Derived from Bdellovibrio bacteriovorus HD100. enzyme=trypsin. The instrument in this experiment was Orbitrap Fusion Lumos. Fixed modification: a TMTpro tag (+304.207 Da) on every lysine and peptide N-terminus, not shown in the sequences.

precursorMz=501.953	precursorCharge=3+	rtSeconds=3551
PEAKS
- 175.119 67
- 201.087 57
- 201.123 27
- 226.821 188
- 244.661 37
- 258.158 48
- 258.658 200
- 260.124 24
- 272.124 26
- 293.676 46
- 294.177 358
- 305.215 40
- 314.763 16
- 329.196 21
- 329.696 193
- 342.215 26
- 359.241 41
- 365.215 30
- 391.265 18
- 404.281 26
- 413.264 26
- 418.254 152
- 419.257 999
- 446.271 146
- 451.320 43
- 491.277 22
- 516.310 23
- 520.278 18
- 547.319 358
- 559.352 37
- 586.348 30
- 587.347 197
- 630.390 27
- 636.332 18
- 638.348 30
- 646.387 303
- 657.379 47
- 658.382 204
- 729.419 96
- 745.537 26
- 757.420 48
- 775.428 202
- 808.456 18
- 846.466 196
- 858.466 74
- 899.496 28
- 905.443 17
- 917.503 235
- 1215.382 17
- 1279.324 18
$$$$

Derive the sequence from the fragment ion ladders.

Precursor m/z 501.953, charge 3+, neutral mass 1502.837 Da.

y ions: C-terminus first, starting mass water plus a proton (19.018):
y1 175.119: +156.101 = R
y3 359.241: +184.122 = possibly A + L/I
y4 446.271: +87.030 = S
y5 547.319: +101.048 = T
y6 646.387: +99.068 = V
y7 775.428: +129.041 = E
y8 846.466: +71.038 = A
y9 917.503: +71.037 = A
Gap between the last y ion and the whole peptide (MH+): 586.34 = an unresolved gap

Starting from a proton (1.007), the b series reads from the N-terminus:
b1 419.257: +418.250 = N with the terminal +304.21
b2 516.310: +97.053 = P
b3 587.347: +71.037 = A
b4 658.382: +71.035 = A
b5 729.419: +71.037 = A
b6 858.466: +129.047 = E

These singly charged ions give only part of the sequence: NPAAAEVTS[184.122]R.

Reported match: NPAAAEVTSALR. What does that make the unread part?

The gap of 184.122 is AL, calculated 184.121.
Total: 1502.838 Da calculated, 1502.837 Da from the precursor.

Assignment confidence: very strong
Fragment annotation:
mz,ion
419.26,b1
547.32,y5
646.39,y6
917.50,y9
658.38,b4
775.43,y7
587.35,b3
846.47,y8
446.27,y4
729.42,b5
858.47,b6
175.12,y1
201.09,internal AE
757.42,y7-H2O
359.24,y3
305.22,tag ion
559.35,a3
899.50,y9-H2O
201.12,internal VT
630.39,a4
272.12,internal AAE
342.22,y3-NH3
260.12,internal TSA
516.31,b2
391.27,a1